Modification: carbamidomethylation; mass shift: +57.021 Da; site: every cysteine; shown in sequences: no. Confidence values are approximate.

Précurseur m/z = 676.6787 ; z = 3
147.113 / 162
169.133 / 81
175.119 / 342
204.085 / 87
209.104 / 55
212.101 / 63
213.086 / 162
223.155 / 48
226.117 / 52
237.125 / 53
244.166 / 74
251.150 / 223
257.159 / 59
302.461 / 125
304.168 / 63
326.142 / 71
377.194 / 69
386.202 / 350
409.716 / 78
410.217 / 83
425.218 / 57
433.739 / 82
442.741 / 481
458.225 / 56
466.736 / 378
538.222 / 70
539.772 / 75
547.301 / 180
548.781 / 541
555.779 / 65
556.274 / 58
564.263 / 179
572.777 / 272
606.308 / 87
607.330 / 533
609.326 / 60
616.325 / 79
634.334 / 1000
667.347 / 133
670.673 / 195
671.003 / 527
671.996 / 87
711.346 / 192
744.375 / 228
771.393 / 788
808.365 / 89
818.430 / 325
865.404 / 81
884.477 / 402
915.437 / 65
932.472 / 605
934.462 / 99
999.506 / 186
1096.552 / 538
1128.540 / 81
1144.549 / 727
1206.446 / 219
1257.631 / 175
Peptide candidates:
- AHRLEPNNPDLHSCLVR 99%
Precursor mass error: +1.2 ppm
Bond coverage: 10 of 16
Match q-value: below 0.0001
From protein: N-alpha-acetyltransferase 15, NatA auxiliary subunit (A0A7M7Q6R8)
Location: 697-713
Observed mass: 2027.014 Da
Order not fixed by the main ion series: A1-H2, R3-E5, P6-N7, C14-V16
Ion assignments: 175.119 y1, 547.301 y4, 634.334 y5, 771.393 y6, 386.202 y6++, 884.477 y7, 442.741 y7++, 999.506 y8, 1096.552 y9, 548.781 y9++, 711.346 y12++, 209.104 b2, 607.330 b5, 304.168 b5++, 818.430 b7, 409.716 b7++, 932.472 b8, 466.736 b8++, 1144.549 b10, 572.777 b10++, 1257.631 b11, 257.159 y2-NH3, 616.325 y5-H2O, 377.194 y6-H2O++, 433.739 y7-H2O++, 539.772 y9-H2O++, 915.437 b8-NH3, 458.225 b8-NH3++, 564.263 b10-NH3++, 670.673 precursor-H2O+++, 671.003 precursor-NH3+++, 212.101 internal PN, 213.086 internal PD, 223.155 internal LH-CO, 251.150 internal LH, 538.222 internal PNNPD, 410.217 b7++ 13C

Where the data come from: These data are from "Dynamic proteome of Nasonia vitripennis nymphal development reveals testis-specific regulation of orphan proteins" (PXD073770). Source organism: Nasonia vitripennis. Peptides were generated by digestion with trypsin. The mass spectrometer used for acquisition was Q Exactive HF.